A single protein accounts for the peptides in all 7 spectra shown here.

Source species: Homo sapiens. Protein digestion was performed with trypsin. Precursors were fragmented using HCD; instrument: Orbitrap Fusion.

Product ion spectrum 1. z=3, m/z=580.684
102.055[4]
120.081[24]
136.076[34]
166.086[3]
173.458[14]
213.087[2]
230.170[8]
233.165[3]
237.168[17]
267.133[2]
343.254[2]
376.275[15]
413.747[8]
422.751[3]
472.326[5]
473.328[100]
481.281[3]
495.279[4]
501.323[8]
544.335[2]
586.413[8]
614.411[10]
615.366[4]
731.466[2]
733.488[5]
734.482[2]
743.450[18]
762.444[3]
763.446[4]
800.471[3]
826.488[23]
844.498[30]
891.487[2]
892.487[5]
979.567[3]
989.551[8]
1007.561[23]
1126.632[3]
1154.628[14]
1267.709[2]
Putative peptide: [TMT6plex]-LSALETYFIPK[TMT6plex] 99%
Fragment matches:
ion	m/z
y1	376.275
y2	473.328
y2^2+	237.168
y3	586.413
y7	1126.632
b1	343.254
b3	501.323
b4	614.411
b5	743.450
b6	844.498
b7	1007.561
b8	1154.628
b9	1267.709
b6-18	826.488
b7-18	989.551
a7	979.567
immonium E	102.055
immonium F	120.081
immonium Y	136.076
tag ion	230.170

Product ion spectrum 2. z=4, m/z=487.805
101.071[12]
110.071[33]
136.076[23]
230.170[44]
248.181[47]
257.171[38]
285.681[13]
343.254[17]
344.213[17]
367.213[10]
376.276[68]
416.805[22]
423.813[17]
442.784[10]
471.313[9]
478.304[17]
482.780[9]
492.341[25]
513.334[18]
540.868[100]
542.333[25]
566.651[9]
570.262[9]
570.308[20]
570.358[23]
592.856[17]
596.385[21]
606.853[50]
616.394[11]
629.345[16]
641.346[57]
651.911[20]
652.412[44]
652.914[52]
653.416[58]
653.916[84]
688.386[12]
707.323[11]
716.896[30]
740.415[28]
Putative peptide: [TMT6plex]-NPEAVQPHLK[TMT6plex]K[TMT6plex] 99%
Fragment matches:
ion	m/z
y1	376.276
y3^2+	423.813
y4^2+	492.341
y5^2+	540.868
b1	344.213
b3	570.308
b4	641.346
b5	740.415
y6-17^2+	596.385
immonium Q	101.071
immonium H	110.071
tag ion	230.170

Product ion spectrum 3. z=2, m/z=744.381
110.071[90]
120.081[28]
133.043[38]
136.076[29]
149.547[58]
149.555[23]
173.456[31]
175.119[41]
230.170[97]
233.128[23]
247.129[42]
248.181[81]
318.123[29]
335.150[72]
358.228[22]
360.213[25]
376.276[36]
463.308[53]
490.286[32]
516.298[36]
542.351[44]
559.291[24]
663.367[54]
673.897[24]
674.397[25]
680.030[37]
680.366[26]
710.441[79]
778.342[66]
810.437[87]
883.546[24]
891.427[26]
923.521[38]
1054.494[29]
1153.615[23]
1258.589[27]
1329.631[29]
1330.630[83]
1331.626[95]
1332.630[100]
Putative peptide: [TMT6plex]-GASAFFITEC[Carbamidomethyl]R 99%
Fragment matches:
ion	m/z
y1	175.119
y2	335.150
b2	358.228
b4	516.298
b5	663.367
b6	810.437
b7	923.521
b9	1153.615
y2-17	318.123
immonium F	120.081
immonium C(cam)	133.043
tag ion	230.170

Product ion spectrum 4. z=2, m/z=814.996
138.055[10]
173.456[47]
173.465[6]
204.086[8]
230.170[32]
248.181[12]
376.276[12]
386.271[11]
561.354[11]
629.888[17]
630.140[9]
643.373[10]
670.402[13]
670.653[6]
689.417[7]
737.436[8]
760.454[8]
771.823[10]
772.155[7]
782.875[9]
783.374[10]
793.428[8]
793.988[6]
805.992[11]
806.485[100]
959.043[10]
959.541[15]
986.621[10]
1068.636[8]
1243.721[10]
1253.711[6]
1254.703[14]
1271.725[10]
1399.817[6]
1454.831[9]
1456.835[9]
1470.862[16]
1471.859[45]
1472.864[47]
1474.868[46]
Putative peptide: [TMT6plex]-RQELLAQANK[TMT6plex] 99%
Fragment matches:
ion	m/z
y1	376.276
y3	561.354
y4	689.417
y5	760.454
y7	986.621
y9	1243.721
b1	386.271
b3	643.373
b7	1068.636
b9	1253.711
precursor-18^2+	805.992
precursor-17^2+	806.485
tag ion	230.170

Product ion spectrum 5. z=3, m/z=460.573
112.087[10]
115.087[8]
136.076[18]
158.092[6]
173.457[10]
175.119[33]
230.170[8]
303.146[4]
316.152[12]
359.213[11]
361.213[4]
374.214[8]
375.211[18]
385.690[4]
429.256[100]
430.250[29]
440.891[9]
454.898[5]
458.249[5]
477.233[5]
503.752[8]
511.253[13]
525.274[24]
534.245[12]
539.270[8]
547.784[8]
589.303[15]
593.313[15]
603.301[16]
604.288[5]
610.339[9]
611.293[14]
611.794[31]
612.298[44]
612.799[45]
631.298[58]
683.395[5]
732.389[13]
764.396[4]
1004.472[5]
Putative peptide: [TMT6plex]-EAYRPC[Carbamidomethyl]AQR 99%
Fragment matches:
ion	m/z
y1	175.119
y3	374.214
y4	534.245
y5	631.298
y5^2+	316.152
y8^2+	511.253
b1	359.213
b2	430.250
b3	593.313
b4^2+	375.211
b6^2+	503.752
b7^2+	539.270
b8^2+	603.301
y1-17	158.092
y6-17^2+	385.690
y8-17	1004.472
b4-17	732.389
precursor-17^3+	454.898
immonium R-17	112.087
immonium Y	136.076
tag ion	230.170

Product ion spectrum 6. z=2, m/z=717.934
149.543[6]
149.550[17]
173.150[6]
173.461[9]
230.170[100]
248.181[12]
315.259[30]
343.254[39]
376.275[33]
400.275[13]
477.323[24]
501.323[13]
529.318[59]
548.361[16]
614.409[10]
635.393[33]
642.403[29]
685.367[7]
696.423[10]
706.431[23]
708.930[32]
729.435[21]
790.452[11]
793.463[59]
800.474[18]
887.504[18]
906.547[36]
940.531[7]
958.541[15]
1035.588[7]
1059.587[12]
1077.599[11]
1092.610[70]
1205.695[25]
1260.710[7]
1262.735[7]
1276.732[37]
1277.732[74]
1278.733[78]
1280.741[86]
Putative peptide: [TMT6plex]-IGEISASATK[TMT6plex] 99%
Fragment matches:
ion	m/z
y1	376.275
y2	477.323
y3	548.361
y4	635.393
y5	706.431
y6	793.463
y7	906.547
y8	1035.588
y9	1092.610
b1	343.254
b2	400.275
b3	529.318
b4	642.403
b5	729.435
b6	800.474
b7	887.504
b8	958.541
b9	1059.587
b8-18	940.531
a1	315.259
a3	501.323
a4	614.409
precursor-18^2+	708.930
tag ion	230.170

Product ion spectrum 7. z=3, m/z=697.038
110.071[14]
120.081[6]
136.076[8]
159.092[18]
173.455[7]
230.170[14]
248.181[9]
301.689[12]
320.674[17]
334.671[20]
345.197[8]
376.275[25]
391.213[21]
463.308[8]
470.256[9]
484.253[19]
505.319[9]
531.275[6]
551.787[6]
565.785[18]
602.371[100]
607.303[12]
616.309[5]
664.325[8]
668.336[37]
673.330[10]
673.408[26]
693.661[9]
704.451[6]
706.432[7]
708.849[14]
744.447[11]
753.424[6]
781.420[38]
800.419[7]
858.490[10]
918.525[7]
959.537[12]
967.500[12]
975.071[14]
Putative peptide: [TMT6plex]-DWHLWYTNAAPEK[TMT6plex] 99%
Fragment matches:
ion	m/z
y1	376.275
y2	505.319
y3	602.371
y3^2+	301.689
y4	673.408
y5	744.447
y6	858.490
y7	959.537
b1	345.197
b2	531.275
b3	668.336
b3^2+	334.671
b4	781.420
b4^2+	391.213
b5	967.500
b5^2+	484.253
b6^2+	565.785
b7^2+	616.309
b8^2+	673.330
b9^2+	708.849
b7-18^2+	607.303
b8-18^2+	664.325
a4	753.424
immonium H	110.071
immonium Y	136.076
immonium W	159.092
tag ion	230.170

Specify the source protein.
Dynein axonemal heavy chain 2 (DNAH2, Q9P225).